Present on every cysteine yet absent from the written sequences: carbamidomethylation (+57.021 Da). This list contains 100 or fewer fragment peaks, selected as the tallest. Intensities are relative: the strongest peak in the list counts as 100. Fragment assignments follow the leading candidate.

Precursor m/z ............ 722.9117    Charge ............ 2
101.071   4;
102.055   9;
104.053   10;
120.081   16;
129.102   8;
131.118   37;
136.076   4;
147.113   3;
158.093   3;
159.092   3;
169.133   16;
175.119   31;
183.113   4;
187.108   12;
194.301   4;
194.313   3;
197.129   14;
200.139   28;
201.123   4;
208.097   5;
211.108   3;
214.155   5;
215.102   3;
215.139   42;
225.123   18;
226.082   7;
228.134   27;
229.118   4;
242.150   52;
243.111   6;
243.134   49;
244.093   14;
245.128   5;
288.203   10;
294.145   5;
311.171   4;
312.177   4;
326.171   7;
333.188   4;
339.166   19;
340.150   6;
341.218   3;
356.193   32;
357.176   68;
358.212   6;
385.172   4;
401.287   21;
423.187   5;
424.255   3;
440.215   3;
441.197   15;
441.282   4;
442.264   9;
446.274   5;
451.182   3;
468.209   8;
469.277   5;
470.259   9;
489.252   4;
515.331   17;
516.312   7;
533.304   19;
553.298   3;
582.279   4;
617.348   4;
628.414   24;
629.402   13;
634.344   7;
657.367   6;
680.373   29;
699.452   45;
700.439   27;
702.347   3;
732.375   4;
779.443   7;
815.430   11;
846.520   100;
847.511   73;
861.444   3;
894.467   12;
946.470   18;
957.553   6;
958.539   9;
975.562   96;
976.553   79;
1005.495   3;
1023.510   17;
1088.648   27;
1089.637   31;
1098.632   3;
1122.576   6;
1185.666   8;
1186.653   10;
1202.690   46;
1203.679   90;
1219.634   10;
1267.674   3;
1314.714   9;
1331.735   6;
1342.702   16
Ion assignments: Q immonium (101.071), E immonium (102.055), F immonium (120.081), y1-NH3 (158.093), y1 (175.119), internal-LN-CO (200.139), internal-N(deam)L-CO (201.123), a2 (214.155), internal-LE-CO (215.139), b2-NH3 (225.123), internal-LN (228.134), internal-N(deam)L (229.118), b2 (242.150), internal-LE (243.134), internal-QN(deam) (244.093), y2 (288.203), b3-H2O (339.166), b3-NH3 (340.150), internal-LNL (341.218), b3 (357.176), y3 (401.287), a4 (442.264), b4 (470.259), y4 (515.331), b5-NH3 (582.279), y5 (628.414), y11-H2O++ (657.367), y6 (699.452), y7 (846.520), y8-H2O (957.553), y8-NH3 (958.539), y8 (975.562), y9 (1088.648), y10-H2O (1185.666), y10-NH3 (1186.653), y10 (1203.679), y11-NH3 (1314.714), y11 (1331.735)
ID: LQN(deam)LEFALNLLR
Assignment confidence: 95%
Modified residues: deamidation on N3; Molecular formula: C66H109N17O19; Calculated mass: 1443.8086 Da; Precursor error: +0.2 ppm; Backbone bonds with an ion: 11 of 11; Taxon: Homo sapiens

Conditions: The sample was sourced from Homo sapiens. Recorded for this sample: material: saliva; clinical group: healthy; fraction: 8. Digestion enzyme: trypsin. The spectra were recorded with HCD fragmentation.